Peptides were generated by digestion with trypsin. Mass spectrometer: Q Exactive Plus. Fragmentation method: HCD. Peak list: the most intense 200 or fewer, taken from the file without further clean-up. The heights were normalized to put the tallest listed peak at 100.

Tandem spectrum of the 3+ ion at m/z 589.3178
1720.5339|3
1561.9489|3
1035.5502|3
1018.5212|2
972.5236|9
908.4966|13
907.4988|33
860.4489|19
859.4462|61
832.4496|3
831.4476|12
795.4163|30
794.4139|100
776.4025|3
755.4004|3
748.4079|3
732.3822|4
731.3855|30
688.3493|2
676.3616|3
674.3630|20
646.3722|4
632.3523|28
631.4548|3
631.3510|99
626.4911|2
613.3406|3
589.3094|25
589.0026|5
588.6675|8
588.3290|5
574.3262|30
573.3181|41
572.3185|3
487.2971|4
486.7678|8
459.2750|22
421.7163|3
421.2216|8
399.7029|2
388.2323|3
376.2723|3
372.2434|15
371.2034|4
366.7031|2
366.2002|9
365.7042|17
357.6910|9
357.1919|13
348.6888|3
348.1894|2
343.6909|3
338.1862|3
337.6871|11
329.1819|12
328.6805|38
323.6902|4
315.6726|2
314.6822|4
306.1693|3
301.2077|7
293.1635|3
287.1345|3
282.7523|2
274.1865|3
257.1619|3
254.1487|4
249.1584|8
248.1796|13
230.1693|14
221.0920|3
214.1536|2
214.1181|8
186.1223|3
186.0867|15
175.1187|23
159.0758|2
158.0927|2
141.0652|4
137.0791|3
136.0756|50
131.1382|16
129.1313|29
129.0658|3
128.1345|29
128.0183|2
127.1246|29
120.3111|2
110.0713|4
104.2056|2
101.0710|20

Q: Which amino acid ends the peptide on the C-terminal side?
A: Arginine (R)

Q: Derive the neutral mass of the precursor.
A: Using (m/z − 1.00728) × 3, the mass is 1764.932 Da.

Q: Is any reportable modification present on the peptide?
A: Yes. Reportable: a TMT 6/10/11-plex tag on the N-terminus.

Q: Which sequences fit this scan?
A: {"[+229.1629]-AASNTGQLYGSVNVR": 0.99}

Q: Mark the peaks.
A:
101.07: Imm-Q
127.12: tag reporter
128.13: tag reporter
129.13: tag reporter
131.14: tag reporter
136.08: Imm-Y
137.08: Imm-Y isotope
141.07: internal-AS-H2O
158.09: y1-NH3
159.08: internal-AS
175.12: y1
186.09: internal-GQ
186.12: internal-VN-CO
214.12: internal-VN
221.09: internal-YG
230.17: intact tag
257.16: y2-NH3
274.19: y2
287.13: internal-TGQ
301.21: b1
371.20: y3-NH3
372.24: b2
388.23: y3
459.28: b3
487.30: y4
573.32: b4
574.33: b4 isotope
613.34: y6-H2O
631.35: y6
632.35: y6 isotope
646.37: a5
674.36: b5
731.39: b6
732.38: b6 isotope
776.40: y7-H2O
794.41: y7
795.42: y7 isotope
831.45: a7
832.45: a7 isotope
859.45: b7
860.45: b7 isotope
907.50: y8
908.50: y8 isotope
972.52: b8
1018.52: y9-NH3
1035.55: y9